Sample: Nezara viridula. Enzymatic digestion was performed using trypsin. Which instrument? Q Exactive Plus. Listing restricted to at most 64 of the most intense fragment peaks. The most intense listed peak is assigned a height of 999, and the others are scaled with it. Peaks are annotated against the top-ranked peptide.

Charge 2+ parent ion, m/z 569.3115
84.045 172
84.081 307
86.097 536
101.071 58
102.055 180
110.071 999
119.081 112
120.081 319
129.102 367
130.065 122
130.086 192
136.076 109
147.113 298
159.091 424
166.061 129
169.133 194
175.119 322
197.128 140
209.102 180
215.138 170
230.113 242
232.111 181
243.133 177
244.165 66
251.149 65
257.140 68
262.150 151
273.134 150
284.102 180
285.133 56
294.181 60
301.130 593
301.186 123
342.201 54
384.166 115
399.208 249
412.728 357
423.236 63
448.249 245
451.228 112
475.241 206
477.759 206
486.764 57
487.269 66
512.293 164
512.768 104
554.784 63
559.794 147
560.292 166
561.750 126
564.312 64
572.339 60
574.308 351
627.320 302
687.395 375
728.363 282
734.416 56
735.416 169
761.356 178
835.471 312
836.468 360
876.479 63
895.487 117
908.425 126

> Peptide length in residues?
It contains 9 residues.

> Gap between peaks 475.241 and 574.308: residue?
A gap of 99.067 fits valine (V), residue mass 99.068.

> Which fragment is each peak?
y1 (175.119), y3 (475.241), y4 (574.308), y5 (687.395), y6++ (412.728), y7 (895.487), y7++ (448.249), y8++ (512.768), b2 (243.133), b4 (451.228), b5 (564.312), a2 (215.138), a4 (423.236), imm. E-H2O (84.045), imm. L/I (86.097), imm. E (102.055), imm. H (110.071), imm. Y (136.076)

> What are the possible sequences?
LEAHLVHYR (almost certain, 99%)

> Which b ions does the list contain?
b2, b4 and b5.

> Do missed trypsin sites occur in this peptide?
There are none.

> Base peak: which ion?
It is imm. H at m/z 110.071: the immonium ion of histidine.